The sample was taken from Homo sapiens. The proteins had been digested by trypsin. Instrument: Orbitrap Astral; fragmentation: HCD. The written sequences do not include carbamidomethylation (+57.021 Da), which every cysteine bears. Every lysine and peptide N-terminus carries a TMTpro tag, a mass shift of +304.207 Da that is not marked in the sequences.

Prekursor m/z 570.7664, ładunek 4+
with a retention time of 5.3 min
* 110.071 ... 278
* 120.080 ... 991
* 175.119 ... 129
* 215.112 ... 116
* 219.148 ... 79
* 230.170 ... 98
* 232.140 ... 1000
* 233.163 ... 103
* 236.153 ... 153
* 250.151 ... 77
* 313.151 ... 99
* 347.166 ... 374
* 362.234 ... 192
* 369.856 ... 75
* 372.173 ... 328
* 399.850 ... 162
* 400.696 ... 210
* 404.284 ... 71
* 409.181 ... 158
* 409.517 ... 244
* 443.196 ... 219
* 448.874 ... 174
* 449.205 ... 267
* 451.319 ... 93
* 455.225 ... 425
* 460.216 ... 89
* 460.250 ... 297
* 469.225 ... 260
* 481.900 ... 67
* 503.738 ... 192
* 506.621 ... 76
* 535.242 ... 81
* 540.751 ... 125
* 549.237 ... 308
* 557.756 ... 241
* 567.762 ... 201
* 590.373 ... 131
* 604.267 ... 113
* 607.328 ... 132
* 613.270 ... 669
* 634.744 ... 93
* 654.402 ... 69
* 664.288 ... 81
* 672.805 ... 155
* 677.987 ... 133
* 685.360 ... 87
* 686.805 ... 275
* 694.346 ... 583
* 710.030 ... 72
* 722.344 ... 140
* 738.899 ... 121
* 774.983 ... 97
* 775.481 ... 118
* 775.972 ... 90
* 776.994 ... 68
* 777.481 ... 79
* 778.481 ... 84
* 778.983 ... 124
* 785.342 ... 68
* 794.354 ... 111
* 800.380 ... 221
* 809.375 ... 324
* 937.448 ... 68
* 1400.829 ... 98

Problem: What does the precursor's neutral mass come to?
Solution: Using (m/z − 1.00728) × 4, the mass is 2279.036 Da.

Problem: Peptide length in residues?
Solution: Length: 17 residues.

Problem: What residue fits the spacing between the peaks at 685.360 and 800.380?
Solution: With a residue mass of 115.027, aspartate (D) matches the gap of 115.020.

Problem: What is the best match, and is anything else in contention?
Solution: GHGEDHCQFVDSFLDGR
P(correct): 99%

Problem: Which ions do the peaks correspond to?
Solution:
imm H 110.071
imm F 120.080
y1+ 175.119
y2-NH3+ 215.112
y2+ 232.140
b2++ 250.151
b6+++ 313.151
y3+ 347.166
b1+ 362.234
b5++ 400.696
b8+++ 409.181
int FVDS 449.205
b6-H2O++ 460.216
y4+ 460.250
b6++ 469.225
b7++ 549.237
b8-H2O++ 604.267
y5+ 607.328
b8++ 613.270
b4+ 685.360
b9++ 686.805
y6+ 694.346
b11-NH3++ 785.342
b5+ 800.380
y7+ 809.375
b6+ 937.448

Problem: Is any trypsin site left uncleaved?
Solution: None present.

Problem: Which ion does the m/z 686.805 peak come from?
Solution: Assignment for m/z 686.805: b9++, i.e. the first 9 residues (GHGEDHCQF), charge 2+.

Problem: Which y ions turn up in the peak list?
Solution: y1, y2, y3, y4, y5, y6 and y7.

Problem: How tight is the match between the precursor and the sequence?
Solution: The computed m/z is 570.7660; the error is therefore +0.6 ppm.